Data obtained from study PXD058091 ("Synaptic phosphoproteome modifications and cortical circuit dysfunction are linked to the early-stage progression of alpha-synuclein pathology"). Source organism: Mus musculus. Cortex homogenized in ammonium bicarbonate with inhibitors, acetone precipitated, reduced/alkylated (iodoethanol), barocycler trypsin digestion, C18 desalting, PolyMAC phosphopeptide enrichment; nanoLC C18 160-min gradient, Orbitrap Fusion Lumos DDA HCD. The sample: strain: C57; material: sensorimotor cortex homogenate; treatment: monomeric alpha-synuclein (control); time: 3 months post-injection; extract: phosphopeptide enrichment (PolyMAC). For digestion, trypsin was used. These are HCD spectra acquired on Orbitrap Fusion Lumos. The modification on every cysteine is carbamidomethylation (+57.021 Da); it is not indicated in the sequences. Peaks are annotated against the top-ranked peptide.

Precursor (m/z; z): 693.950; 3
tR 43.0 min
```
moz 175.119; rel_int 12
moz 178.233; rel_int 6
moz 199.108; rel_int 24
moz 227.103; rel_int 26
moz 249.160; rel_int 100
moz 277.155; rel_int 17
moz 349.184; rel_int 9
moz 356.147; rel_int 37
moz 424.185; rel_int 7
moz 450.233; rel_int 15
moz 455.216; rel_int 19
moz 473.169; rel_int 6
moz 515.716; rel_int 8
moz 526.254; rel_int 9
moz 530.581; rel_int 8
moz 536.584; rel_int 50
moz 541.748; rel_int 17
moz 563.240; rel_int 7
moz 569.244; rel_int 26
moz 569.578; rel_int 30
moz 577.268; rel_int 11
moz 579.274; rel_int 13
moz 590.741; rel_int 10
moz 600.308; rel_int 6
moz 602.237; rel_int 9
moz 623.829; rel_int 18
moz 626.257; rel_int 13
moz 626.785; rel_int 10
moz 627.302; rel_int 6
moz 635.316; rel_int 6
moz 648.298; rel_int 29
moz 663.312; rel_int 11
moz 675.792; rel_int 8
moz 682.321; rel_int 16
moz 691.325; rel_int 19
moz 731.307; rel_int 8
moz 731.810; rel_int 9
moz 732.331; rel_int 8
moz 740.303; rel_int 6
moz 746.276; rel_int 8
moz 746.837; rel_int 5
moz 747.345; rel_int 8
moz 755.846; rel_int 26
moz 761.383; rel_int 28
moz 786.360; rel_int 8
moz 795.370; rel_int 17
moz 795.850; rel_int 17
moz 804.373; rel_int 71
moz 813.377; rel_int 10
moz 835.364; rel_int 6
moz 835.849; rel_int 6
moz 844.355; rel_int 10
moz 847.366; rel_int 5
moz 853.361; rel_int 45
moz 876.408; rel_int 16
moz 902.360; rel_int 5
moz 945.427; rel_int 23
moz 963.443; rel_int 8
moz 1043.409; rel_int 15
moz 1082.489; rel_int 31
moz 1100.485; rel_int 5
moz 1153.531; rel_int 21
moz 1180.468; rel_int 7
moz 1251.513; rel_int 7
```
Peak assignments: y1 (175.119), a2 (249.160), b2 (277.155), y3 (349.184), internal-PEE (356.147), y4 (450.233), internal-PEEV (455.216), internal-PEEVA (526.254), y5 (579.274), y10-H3PO4^2 (590.741), b10-H2O^2 (602.237), y11-H3PO4^2 (626.257), y6-H3PO4 (648.298), internal-PEEVAH (663.312), y12-H3PO4^2 (675.792), y13-H3PO4^2 (740.303), y6 (746.276), y7-H3PO4 (761.383), y15-H3PO4^2 (853.361), y8-H3PO4 (876.408), y15^2 (902.360), y9-H3PO4 (1043.409), y10-H3PO4 (1180.468), y11-H3PO4 (1251.513)
Interpretation: YLPEEVAHS(ph)DIS(ph)ETSSR
Confidence in the match: near certain, 99%
Intensity explained: 43%
Bonds covered: 6 of 16
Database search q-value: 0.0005
Protein match: Glutamate receptor ionotropic, NMDA 2A (Grin2a, P35436)
Organism: Mus musculus